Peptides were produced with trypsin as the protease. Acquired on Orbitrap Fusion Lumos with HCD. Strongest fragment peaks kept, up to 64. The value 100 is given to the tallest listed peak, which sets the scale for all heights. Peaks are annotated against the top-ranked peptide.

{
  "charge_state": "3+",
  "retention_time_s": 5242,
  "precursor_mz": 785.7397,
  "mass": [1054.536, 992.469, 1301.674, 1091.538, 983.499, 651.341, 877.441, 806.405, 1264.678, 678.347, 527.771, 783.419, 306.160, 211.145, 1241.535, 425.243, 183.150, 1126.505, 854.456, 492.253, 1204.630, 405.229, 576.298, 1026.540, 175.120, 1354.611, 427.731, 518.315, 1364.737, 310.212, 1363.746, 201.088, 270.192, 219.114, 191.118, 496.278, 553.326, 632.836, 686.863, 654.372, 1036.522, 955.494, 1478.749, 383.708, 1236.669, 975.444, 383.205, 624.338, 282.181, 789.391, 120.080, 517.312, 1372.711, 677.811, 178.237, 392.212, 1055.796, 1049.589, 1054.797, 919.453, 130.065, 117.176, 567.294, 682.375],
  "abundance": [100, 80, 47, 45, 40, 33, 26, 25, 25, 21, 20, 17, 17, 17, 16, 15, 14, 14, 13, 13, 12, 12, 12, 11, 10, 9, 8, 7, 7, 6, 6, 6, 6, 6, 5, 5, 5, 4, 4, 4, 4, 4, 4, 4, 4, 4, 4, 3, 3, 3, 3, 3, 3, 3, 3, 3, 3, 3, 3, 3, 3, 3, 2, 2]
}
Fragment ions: 175.12: y1 +R; 306.16: y2 +M; 405.23: y3 +V; 518.32: y4 +L; 678.35: y5 +C(+57.02); 806.41: y6 +Q; 877.44: y7 +A; 992.47: y8 +D; 1091.54: y9 +V; 1204.63: y10 +L; 1301.67: y11 +P; 651.34: y11^2+; 1372.71: y12 +A; 686.86: y12^2+; 270.19: b2 +RL; 553.33: b4 +PW; 654.37: b5 +T; 783.42: b6 +E; 392.21: b6^2+; 854.46: b7 +A; 427.73: b7^2+; 983.50: b8 +E; 492.25: b8^2+; 1054.54: b9 +A; 527.77: b9^2+; 576.30: b10^2+ +P; 1264.68: b11 +L; 632.84: b11^2+; 1363.75: b12 +V; 682.38: b12^2+; 919.45: b16^2+; 975.44: y8-17; 383.21: b6-18^2+; 1036.52: b9-18; 567.29: b10-18^2+; 1026.54: a9; 183.15: int LP-28; 201.09: int EA; 211.15: int LP; 282.18: int APL; 310.21: int PLV; 425.24: int PLVD; 496.28: int PLVDA; 624.34: int PLVDAQ
Candidate: RLPWTEAEAPLVDAQC(+57.02)LVMR
Assignment confidence: near certain, 99%
Error: +4.1 ppm | Share of listed intensity explained: 88% | Precursor neutral mass: 2354.197 Da